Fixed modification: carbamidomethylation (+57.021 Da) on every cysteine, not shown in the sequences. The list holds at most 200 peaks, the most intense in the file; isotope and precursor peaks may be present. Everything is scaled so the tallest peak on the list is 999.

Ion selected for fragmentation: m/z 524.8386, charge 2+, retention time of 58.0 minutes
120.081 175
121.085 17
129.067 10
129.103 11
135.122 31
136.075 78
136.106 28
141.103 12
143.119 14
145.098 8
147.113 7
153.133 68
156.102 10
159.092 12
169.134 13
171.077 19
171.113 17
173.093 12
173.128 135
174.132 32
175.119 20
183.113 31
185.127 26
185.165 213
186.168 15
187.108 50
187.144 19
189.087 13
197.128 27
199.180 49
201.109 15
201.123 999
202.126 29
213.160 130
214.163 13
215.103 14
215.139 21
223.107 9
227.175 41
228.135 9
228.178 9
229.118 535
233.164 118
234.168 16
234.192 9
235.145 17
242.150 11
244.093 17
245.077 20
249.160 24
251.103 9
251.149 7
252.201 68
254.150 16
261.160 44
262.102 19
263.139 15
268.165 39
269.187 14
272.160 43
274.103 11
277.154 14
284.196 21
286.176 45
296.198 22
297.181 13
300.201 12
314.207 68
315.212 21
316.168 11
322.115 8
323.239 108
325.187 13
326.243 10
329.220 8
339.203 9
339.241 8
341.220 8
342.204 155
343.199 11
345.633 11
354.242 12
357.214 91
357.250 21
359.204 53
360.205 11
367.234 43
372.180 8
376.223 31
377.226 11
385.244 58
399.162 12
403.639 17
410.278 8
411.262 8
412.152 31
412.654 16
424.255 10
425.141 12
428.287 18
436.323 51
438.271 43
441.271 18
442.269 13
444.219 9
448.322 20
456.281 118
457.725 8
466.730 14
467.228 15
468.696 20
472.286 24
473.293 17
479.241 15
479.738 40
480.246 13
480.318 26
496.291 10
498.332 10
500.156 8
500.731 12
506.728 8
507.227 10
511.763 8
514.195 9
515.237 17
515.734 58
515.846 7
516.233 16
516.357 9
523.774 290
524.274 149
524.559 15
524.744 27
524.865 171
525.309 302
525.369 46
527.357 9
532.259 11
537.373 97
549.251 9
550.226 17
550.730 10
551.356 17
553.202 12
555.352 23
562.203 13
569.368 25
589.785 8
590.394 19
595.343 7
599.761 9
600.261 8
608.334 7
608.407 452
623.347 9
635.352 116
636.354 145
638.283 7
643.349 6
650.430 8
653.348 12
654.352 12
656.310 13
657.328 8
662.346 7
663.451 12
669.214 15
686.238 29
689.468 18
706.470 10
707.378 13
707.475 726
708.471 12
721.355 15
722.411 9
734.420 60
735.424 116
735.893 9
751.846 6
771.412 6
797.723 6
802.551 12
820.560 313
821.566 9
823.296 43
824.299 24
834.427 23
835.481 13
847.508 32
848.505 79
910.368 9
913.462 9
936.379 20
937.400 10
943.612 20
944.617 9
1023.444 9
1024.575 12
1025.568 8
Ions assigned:
- a2+, 201.123
- y7+, 707.475
- b2+, 229.118
- y6+, 608.407
- y8+, 820.560
- internal IV-CO, 185.165
- b3+, 342.204
- internal IV, 213.160
- y3+, 323.239
- y5+, 537.373
- internal ATIA, 357.214
- a3+, 314.207
- y2+, 252.201
- y1+, 153.133
- internal IVAT, 385.244
- y4+, 436.323
- internal LI-CO, 199.180
- internal ATI, 286.176
- internal VAT, 272.160
- internal LI, 227.175
- internal ATI-H2O, 268.165
- y1-H2O+, 135.122
- a2+ isotope, 202.126
- y1-NH3+, 136.106
- internal TI-H2O, 197.128
- internal IA, 185.127
- y6-NH3++, 296.198
- internal IVA, 284.196
- internal TI, 215.139
- a3+ isotope, 315.212
- y6-H2O+, 590.394
- internal TI-CO, 187.144
- y7-H2O+, 689.468
- b4+, 441.271
- internal VA, 171.113
- internal VAT-H2O, 254.150
- internal IV-CO isotope, 186.168
- internal VA-CO, 143.119
- y5++, 269.187
- internal IV isotope, 214.163
- y8-H2O+, 802.551
- internal AT, 173.093
- y7+ isotope, 708.471
- y7++, 354.242
- internal LIV, 326.243
- internal LI isotope, 228.178
- y2-H2O+, 234.192
- y8+ isotope, 821.566
- internal AT-CO, 145.098
- b6-H2O+, 595.343
Peptide: DLIVATIAVK(+6.02)
Estimated confidence: 0.99
Mods: a heavy SILAC label on K10; Chemical formula: C42[13C]6H87N11O14; Intensity explained: 54%; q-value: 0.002; Organism: Homo sapiens; Order taken from the database: D1-L2

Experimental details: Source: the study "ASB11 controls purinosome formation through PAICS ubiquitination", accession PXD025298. Organism: Homo sapiens. Sample conditions: material: kidney cells; treatment: proteasome inhibitor MG132; dose: 1 mM; time: 16 hours; medium: SILAC DMEM with 10% dialyzed fetal bovine serum; extract: K-ε-GG ubiquitin remnant peptide enrichment; method: SILAC (heavy Arg10/Lys6 vs light), Orbitrap Elite; silac mix: ASB11 overexpression (heavy) vs empty vector (light). The enzyme used for digestion was trypsin. Ion dissociation was performed by HCD.